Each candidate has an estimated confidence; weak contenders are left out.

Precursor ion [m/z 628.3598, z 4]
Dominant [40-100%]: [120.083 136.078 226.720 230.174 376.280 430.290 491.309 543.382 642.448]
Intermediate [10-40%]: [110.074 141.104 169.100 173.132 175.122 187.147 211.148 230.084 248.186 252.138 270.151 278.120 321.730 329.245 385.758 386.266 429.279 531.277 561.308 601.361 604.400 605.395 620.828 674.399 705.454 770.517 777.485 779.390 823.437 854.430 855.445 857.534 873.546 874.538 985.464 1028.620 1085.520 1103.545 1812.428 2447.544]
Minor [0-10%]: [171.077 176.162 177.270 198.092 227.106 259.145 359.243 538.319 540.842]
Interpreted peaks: y2 491.309, b3 543.382, y1 376.280, imm Y 136.078, whole tag 230.174, b4 642.448, b2 430.290, y6 873.546, y3 604.400, y4 705.454, y6 13C 874.538, int PA 169.100, b5 770.517, y3 13C 605.395, b6 857.534, int TPA 270.151, b1 329.245, int TPA-H2O 252.138, b8-NH3 1028.620, int YN 278.120, int PA-CO 141.104, int ND 230.084
Proposed sequence: (tmt)-VTIVQSSTVYNDTPATLDK(tmt)
Assignment confidence: fair
Other contenders: (tmt)-VTIVQSSTVYNDTPATIDK(tmt) (speculative)
The I/L forms fit the peaks equally well.
Neutral mass: 2509.410 Da

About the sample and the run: Organism: Arabidopsis thaliana. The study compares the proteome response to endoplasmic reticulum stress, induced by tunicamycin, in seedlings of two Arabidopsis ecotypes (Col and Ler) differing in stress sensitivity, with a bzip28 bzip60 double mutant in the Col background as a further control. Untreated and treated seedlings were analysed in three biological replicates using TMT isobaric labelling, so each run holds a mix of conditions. The sample: material: whole seedlings. enzyme=trypsin. Fragmentation by HCD; spectra measured on Q Exactive.